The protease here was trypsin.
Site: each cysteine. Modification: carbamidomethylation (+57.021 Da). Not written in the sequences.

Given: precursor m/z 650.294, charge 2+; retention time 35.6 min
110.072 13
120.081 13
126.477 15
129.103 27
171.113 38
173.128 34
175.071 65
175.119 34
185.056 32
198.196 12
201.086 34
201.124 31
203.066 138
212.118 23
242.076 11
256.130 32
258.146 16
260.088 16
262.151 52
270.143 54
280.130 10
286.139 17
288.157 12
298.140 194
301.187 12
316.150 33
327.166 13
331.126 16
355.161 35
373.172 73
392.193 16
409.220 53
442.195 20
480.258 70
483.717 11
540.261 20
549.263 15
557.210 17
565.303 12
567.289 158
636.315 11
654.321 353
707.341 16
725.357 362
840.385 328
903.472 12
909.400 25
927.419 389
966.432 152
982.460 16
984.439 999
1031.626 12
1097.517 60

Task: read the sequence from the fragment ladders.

Precursor neutral mass is 1298.573 Da (m/z 650.294, charge state 2+).

y ladder (C-terminus first), start = water + proton (19.018):
y1 175.119: +156.101 = R
y2 262.151: +87.032 = S
y3 409.220: +147.069 = F
y4 480.258: +71.038 = A
y5 567.289: +87.031 = S
y6 654.321: +87.032 = S
y7 725.357: +71.036 = A
y8 840.385: +115.028 = D
y9 927.419: +87.034 = S
y10 984.439: +57.020 = G
y11 1097.517: +113.078 = L/I
Gap between the last y ion and the whole peptide (MH+): 202.06 = a gap that fits A + M, or D + S (order open)

b ladder (N-terminus first), start = proton (1.007):
b2 203.066: +202.059 = a gap that fits A + M, or D + S (order open)
b3 316.150: +113.084 = L/I
b4 373.172: +57.022 = G

These singly charged ions give only part of the sequence: [gap 202.059]LGSDASSAFSR. Leu and Ile weigh the same, so both are written L.

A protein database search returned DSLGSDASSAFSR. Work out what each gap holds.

- DS: calculated 202.059, observed 202.059
The peptide's calculated mass is 1298.574 Da.

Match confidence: 0.99
Ion assignments: 120.081: Imm-F; 171.113: internal LG; 173.128: internal SL-CO; 175.071: a(2); 175.119: y(1); 185.056: b(2)-H2O; 201.124: internal SL; 203.066: b(2); 242.076: internal GSD-H2O; 258.146: internal SLG; 260.088: internal GSD; 262.151: y(2); 288.157: a(3); 298.140: b(3)-H2O; 316.150: b(3); 331.126: internal GSDA; 355.161: b(4)-H2O; 373.172: b(4); 392.193: y(3)-NH3; 409.220: y(3); 442.195: b(5)-H2O; 480.258: y(4); 483.717: y(10)-H2O++; 540.261: y(11)-H2O++; 549.263: y(11)++; 567.289: y(5); 636.315: y(6)-H2O; 654.321: y(6); 707.341: y(7)-H2O; 725.357: y(7); 840.385: y(8); 909.400: y(9)-H2O; 927.419: y(9); 966.432: y(10)-H2O; 984.439: y(10); 1097.517: y(11)